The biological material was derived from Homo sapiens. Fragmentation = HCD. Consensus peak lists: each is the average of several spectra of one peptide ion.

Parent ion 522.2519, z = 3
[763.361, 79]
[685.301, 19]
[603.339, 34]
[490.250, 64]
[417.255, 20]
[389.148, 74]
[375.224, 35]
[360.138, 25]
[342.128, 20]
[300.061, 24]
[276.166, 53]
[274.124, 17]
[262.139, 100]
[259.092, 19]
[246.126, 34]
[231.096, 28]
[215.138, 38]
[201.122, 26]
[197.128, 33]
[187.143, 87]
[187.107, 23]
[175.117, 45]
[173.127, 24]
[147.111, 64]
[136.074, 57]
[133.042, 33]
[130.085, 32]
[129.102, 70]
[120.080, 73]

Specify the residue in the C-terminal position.
That is lysine (K).

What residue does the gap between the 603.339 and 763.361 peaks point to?
Here the gap is 160.022, a match for cysteine (C) with carbamidomethylation with its residue mass of 160.031.

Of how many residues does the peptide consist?
The peptide is 13 residues long.

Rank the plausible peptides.
LTEEETVC[+57.0215]LDLDK, 0.99

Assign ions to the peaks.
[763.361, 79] y6
[685.301, 19] b6-18
[603.339, 34] y5
[490.250, 64] y4
[417.255, 20] ?
[389.148, 74] int. C[+57.0215]LD
[375.224, 35] y3
[360.138, 25] int. TEE
[342.128, 20] int. TEE-18
[300.061, 24] ?
[276.166, 53] ?
[274.124, 17] int. C[+57.0215]L
[262.139, 100] y2
[259.092, 19] int. EE
[246.126, 34] int. C[+57.0215]L-28
[231.096, 28] int. TE
[215.138, 38] b2
[201.122, 26] int. TV
[197.128, 33] b2-18
[187.143, 87] a2
[187.107, 23] ?
[175.117, 45] ?
[173.127, 24] int. TV-28
[147.111, 64] y1
[136.074, 57] ?
[133.042, 33] immonium C(cam)
[130.085, 32] y1-17
[129.102, 70] y1-18
[120.080, 73] ?

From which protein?
Desmoplakin (DSP, P15924), residues 791 to 803.

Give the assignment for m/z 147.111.
m/z 147.111 is labelled y1, which refers to the last residue (K), charge 1+.